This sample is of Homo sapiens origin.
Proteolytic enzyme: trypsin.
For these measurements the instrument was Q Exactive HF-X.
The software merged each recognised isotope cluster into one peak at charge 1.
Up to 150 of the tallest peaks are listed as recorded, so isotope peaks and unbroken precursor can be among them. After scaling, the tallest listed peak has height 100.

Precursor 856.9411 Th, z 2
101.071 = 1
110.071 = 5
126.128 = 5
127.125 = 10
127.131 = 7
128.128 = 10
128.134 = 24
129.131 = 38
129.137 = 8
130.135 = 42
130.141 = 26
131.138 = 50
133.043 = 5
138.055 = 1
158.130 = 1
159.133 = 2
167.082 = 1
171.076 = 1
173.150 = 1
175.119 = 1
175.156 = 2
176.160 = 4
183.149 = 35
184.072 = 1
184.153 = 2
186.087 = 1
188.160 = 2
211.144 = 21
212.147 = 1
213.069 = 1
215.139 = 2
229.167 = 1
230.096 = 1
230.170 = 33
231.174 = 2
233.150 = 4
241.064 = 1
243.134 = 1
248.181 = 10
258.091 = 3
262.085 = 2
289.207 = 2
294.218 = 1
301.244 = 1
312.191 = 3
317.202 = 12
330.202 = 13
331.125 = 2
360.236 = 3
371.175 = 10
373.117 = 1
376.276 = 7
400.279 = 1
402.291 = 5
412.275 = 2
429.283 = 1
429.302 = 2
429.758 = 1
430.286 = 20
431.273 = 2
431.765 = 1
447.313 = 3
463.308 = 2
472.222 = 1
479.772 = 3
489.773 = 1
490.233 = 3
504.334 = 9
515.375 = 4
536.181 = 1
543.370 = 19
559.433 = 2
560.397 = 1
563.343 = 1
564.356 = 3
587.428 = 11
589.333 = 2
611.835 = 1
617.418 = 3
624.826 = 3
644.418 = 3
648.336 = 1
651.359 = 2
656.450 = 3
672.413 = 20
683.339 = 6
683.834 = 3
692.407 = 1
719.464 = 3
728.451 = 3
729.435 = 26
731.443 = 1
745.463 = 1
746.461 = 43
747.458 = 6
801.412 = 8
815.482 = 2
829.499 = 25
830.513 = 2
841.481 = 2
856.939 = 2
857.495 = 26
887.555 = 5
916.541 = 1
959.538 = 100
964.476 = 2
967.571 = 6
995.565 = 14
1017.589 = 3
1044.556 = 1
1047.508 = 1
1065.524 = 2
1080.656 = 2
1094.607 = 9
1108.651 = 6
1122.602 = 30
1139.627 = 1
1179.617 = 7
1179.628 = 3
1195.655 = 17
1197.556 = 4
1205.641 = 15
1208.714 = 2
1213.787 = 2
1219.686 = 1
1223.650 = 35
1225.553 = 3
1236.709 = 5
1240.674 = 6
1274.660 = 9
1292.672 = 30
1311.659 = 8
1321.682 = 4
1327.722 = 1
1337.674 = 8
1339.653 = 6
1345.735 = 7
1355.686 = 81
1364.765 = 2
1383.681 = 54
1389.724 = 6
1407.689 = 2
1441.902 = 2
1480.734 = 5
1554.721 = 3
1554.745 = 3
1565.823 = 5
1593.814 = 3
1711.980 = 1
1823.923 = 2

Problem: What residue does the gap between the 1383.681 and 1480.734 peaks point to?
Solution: Difference 97.053, in line with proline (P) (residue mass 97.053).

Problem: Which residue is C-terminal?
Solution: Residue: threonine (T).

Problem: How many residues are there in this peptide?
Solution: The peptide has 10 residues.

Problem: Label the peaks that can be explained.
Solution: y2 (233.150), y3 (330.202), y4 (490.233), b1 (587.428), b4 (959.538), b5 (1122.602), b6 (1223.650), b7 (1383.681), b8 (1480.734), b9 (1593.814), y2-H2O (215.139), y3-H2O (312.191), y4-H2O (472.222), b6-H2O (1205.641), b7-H2O^2 (683.339), a1 (559.433), a2 (719.464), a5 (1094.607), a6 (1195.655), a7 (1355.686), a9 (1565.823), prec^2 (856.939), int C[+57.0215]PI (371.175), int C[+57.0215]PD (373.117), int C[+57.0215]PDY (536.181), imm(C(cam)) (133.043), tag ion (230.170), tag reporter (126.128), tag reporter (127.125), tag reporter (127.131), tag reporter (128.128), tag reporter (128.134), tag reporter (129.131), tag reporter (129.137), tag reporter (130.135), tag reporter (130.141), tag reporter (131.138), tag ion iso1 (231.174)

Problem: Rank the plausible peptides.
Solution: [+229.1629]-K[+229.1629]C[+57.0215]PDYTC[+57.0215]PIT - 0.99

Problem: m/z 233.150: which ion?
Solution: The peak at m/z 233.150 comes from y2, that is, the last 2 residues (IT), charge 1+.

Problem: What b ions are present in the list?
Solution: b1, b4, b5, b6, b7, b8 and b9.